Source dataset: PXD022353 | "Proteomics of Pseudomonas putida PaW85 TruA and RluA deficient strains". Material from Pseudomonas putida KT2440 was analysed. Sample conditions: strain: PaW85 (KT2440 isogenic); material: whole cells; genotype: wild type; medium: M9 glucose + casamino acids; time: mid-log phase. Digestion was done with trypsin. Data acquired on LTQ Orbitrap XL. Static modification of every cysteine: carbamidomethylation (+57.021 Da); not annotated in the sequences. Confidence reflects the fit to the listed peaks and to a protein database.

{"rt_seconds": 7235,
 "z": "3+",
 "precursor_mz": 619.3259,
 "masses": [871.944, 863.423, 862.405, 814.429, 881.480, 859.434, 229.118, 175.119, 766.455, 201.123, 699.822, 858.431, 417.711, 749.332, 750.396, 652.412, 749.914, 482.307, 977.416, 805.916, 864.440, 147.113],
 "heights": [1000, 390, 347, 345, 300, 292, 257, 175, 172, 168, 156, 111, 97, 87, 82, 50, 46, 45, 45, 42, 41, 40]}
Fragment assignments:
m/z 147.113: y1 +K
m/z 482.307: y4 +HVV
m/z 652.412: y6 +GL
m/z 766.455: y7 +N
m/z 881.480: y8 +D
m/z 749.914: y13++
m/z 814.429: y14++ +E
m/z 871.944: y15++ +D
m/z 229.118: b2 +ID
m/z 862.405: b7
m/z 805.916: y14-NH3++
m/z 863.423: y15-NH3++
m/z 201.123: a2
Sequence: IDEYRNALDNGLHVVK
P(correct): 0.99
Other possibilities: nothing close
Chemical formula: C81H130N24O26
Monoisotopic mass: 1854.9588 Da
Error: -1.6 ppm
Cleavages seen: 9 of 15
Protein match: 2-oxoglutarate dehydrogenase E1 component (sucA, Q88FA9)
Location: 512-527
Precursor neutral mass: 1854.956 Da
Residues the ladder does not order: Y4-A7, G11-L12, H13-V15